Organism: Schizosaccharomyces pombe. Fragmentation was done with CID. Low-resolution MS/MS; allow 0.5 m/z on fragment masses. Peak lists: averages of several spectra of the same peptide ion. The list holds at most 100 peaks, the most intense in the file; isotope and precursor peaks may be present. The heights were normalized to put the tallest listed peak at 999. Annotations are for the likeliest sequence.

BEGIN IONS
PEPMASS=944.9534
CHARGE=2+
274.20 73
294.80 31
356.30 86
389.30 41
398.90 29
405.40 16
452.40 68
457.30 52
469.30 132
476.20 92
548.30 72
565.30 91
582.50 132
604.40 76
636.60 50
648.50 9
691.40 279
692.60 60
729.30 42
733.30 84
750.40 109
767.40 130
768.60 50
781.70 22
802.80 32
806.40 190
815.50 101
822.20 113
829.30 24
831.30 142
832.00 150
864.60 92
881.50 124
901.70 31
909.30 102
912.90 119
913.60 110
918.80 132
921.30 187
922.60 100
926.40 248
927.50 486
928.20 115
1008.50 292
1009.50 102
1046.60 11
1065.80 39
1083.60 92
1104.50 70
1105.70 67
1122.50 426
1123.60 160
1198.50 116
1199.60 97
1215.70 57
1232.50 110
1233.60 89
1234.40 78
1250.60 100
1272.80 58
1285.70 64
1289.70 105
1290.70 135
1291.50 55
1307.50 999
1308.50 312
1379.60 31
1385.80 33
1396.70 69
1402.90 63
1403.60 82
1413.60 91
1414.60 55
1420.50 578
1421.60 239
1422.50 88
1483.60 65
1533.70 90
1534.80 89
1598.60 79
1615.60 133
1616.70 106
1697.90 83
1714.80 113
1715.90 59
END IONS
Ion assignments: 274.20 = y2, 389.30 = y3, 476.20 = y4, 604.40 = y5, 691.40 = y6, 806.40 = y7, 921.30 = y8, 1008.50 = y9, 1122.50 = y10, 1250.60 = y11, 1307.50 = y12, 1420.50 = y13, 1533.70 = y14, 356.30 = b3, 469.30 = b4, 582.50 = b5, 767.40 = b7, 881.50 = b8, 1083.60 = b10, 1198.50 = b11, 1285.70 = b12, 1413.60 = b13, 1615.60 = b15, 1714.80 = b16, 1104.50 = y10-H2O, 1232.50 = y11-H2O, 1403.60 = y13-NH3, 565.30 = b5-NH3, 750.40 = b7-NH3, 864.60 = b8-NH3, 1396.70 = b13-NH3, 1483.60 = b14-NH3, 1598.60 = b15-NH3, 1697.90 = b16-NH3, 1385.80 = a13, 692.60 = y6+i, 768.60 = b7+i, 1009.50 = y9+i, 1123.60 = y10+i, 1199.60 = b11+i, 1233.60 = y11-H2O+i, 1308.50 = y12+i, 1414.60 = b13+i, 1421.60 = y13+i, 1534.80 = y14+i, 1616.70 = b15+i, 1715.90 = b16+i
Sequence: INQILGQNSDDSQSDVR, 99%
Molecular formula: C75H125N25O32; Theoretical neutral mass: 1887.8922 Da; Matched intensity: 68%; Species: Schizosaccharomyces pombe